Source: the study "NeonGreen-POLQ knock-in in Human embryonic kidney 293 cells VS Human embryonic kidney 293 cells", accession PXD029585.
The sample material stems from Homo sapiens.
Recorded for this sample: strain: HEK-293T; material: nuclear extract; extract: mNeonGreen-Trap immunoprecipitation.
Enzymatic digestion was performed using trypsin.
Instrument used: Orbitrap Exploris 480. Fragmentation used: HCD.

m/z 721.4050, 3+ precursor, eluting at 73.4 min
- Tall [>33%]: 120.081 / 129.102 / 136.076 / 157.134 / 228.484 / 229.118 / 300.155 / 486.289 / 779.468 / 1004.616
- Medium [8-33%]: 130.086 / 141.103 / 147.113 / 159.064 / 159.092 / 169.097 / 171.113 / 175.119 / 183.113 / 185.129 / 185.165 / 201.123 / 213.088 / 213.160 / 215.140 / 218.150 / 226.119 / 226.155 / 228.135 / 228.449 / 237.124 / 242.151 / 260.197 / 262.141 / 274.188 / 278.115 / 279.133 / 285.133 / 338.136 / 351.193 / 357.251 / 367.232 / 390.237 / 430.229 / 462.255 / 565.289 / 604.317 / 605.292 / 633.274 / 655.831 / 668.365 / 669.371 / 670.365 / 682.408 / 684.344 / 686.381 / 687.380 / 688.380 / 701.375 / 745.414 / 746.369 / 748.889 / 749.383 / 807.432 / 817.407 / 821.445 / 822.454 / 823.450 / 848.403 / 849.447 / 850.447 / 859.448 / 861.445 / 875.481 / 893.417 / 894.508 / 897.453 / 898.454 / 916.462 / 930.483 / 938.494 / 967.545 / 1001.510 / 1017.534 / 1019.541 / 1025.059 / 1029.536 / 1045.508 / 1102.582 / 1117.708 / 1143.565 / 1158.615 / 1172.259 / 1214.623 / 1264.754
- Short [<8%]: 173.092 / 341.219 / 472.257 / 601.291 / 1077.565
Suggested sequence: LDALSNFHFIPKPPVPEIK
Confidence: confident, 99%
Modified residues: none
Elemental formula: C104H160N24O26
Monoisotopic mass: 2161.1936 Da
Precursor mass error: -0.2 ppm
Matched intensity: 34%
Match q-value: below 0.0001
Protein: U3 small nucleolar ribonucleoprotein protein MPP10 (MPHOSPH10, O00566)
Protein positions: 507-525
Protein's organism: Homo sapiens
What each peak is: y1 +K 147.113; y2 +I 260.197; y4 +PE 486.289; y6 +PV 682.408; y7 +P 779.468; y7^2 390.237; y9 +PK 1004.616; y10 +I 1117.708; y11 +F 1264.754; y15^2 875.481; y17^2 +AL 967.545; y18^2 +D 1025.059; b2 +LD 229.118; b3 +A 300.155; b8 898.454; b9 +F 1045.508; b10 +I 1158.615; y1-H2O 129.102; y1-NH3 130.086; y14-NH3^2 823.450; a2 201.123; imm(F) 120.081